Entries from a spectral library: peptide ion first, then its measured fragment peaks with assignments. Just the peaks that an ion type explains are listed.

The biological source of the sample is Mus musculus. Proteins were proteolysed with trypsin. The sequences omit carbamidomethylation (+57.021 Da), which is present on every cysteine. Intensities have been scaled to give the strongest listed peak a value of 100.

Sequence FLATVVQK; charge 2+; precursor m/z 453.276
- [101.071,7] <imm. Q>
- [120.081,100] <imm. F>
- [129.102,70] <y1-H2O>
- [130.086,14] <y1-NH3>
- [147.113,24] <y1>
- [173.128,4] <internal-TV-CO>
- [183.112,7] <internal-TV-H2O>
- [200.139,15] <internal-VQ-CO>
- [201.123,5] <internal-TV>
- [228.135,8] <internal-VQ>
- [233.165,54] <a2>
- [254.150,12] <internal-ATV-H2O>
- [257.160,5] <y2-H2O>
- [258.143,9] <y2-NH3>
- [261.160,13] <b2>
- [272.159,6] <internal-ATV>
- [275.172,15] <y2>
- [371.232,5] <y7-NH3++>
- [374.241,12] <y3>
- [473.309,3] <y4>
- [574.357,8] <y5>
- [627.382,4] <y6-H2O>
- [645.395,37] <y6>
- [758.480,6] <y7>
How sure: very high, 99%

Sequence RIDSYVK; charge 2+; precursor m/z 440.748
- [112.088,9] <imm. R-NH3>
- [129.102,100] <y1-H2O>
- [130.086,46] <y1-NH3>
- [136.076,46] <imm. Y>
- [147.113,61] <y1>
- [246.181,10] <y2>
- [385.220,11] <b3>
- [472.253,23] <b4>
- [607.317,17] <a5>
- [635.315,57] <b5>
- [706.387,35] <a6>
- [734.386,26] <b6>
How sure: high, 90%

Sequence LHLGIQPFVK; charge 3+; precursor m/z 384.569
- [101.071,50] <imm. Q>
- [110.071,22] <imm. H>
- [120.081,36] <imm. F>
- [129.102,32] <y1-H2O>
- [130.086,20] <y1-NH3>
- [147.113,43] <y1>
- [197.128,3] <y3++>
- [217.133,41] <internal-PF-CO>
- [219.149,19] <internal-FV-CO>
- [223.156,10] <a2>
- [228.171,8] <y2-H2O>
- [245.128,83] <internal-PF>
- [245.654,21] <y4++>
- [246.181,54] <y2>
- [247.143,3] <internal-FV>
- [251.150,81] <b2>
- [308.172,9] <internal-HLG>
- [344.197,26] <internal-PFV>
- [364.234,32] <b3>
- [393.252,36] <y3>
- [403.242,4] <b4-H2O>
- [421.255,88] <b4>
- [490.302,100] <y4>
- [506.345,31] <a5>
- [534.339,57] <b5>
- [601.334,33] <y5-NH3>
How sure: very high, 99%